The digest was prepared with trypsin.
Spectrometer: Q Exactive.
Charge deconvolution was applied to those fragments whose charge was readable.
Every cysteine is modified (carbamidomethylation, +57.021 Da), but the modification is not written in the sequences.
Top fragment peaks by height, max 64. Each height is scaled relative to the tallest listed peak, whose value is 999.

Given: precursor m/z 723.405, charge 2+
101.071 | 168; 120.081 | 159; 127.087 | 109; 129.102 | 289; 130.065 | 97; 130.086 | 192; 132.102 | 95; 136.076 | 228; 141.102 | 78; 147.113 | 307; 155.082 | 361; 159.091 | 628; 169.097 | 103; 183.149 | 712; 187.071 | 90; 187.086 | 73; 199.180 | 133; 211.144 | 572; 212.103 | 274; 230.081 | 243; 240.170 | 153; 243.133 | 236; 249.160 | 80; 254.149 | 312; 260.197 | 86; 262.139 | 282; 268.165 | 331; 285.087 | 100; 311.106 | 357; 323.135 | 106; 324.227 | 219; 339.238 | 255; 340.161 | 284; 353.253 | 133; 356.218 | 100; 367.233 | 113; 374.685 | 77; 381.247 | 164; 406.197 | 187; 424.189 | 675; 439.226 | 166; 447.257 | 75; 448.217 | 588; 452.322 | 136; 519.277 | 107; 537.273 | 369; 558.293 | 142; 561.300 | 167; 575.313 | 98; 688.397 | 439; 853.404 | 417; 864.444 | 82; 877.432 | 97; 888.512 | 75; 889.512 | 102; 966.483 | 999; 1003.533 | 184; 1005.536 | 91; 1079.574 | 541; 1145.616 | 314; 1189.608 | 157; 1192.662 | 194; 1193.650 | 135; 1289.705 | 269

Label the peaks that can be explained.
y1 = 147.113, y2 = 262.139, y3 = 448.217, y4 = 561.300, y6 = 853.404, y7 = 966.483, y8 = 1079.574, y9 = 1192.662, y10 = 1289.705, b3 = 254.149, b4 = 367.233, y1-NH3 = 130.086, a2 = 129.102, a4 = 339.238, internal GPL = 268.165, internal PLL = 324.227, internal LLE = 356.218, internal GPLL = 381.247, internal LEY = 406.197, internal LLEY = 519.277, Imm-Y = 136.076, Imm-W = 159.091

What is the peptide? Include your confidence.
VGPLLLEYIWDK (very strong)

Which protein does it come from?
Retinol-binding protein 3 isoform X1 (rbp3, A0AC58GUV7), residues 144 to 155.

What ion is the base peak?
That's y7 at m/z 966.483, in other words the last 7 residues (LEYIWDK), charge 1+.

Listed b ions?
b3 and b4.